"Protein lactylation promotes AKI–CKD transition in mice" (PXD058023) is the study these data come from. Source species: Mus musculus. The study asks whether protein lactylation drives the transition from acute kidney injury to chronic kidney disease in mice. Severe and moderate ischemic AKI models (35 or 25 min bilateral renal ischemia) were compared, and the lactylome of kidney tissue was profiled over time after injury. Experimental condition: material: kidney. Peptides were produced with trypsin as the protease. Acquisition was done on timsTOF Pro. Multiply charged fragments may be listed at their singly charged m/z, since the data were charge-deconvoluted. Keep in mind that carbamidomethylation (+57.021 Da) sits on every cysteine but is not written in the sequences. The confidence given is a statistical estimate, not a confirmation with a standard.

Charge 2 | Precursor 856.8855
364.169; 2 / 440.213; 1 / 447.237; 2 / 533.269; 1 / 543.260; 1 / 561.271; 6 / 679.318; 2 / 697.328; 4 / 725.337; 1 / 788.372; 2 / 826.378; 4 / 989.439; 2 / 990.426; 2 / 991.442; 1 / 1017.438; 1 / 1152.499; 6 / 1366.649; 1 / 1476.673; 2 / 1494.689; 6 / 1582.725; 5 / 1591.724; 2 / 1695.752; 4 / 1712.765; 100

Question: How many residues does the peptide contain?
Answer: 12 residues long.

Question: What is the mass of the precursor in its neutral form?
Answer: 1711.756 Da. Working: subtract the proton mass 1.00728 from the m/z, then multiply by 2.

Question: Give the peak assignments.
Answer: 447.24 y_3+, 543.26 b_4-H2O+, 561.27 b_4+, 679.32 y_5-H2O+, 697.33 y_5+, 826.38 y_6+, 989.44 y_7+, 1152.50 y_8+, 1366.65 y_9+, 1476.67 y_10-H2O+, 1494.69 y_10+, 1712.77 p+

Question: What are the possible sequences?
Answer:
#1 MSQK(+86.04)YYEYSHYK [very likely]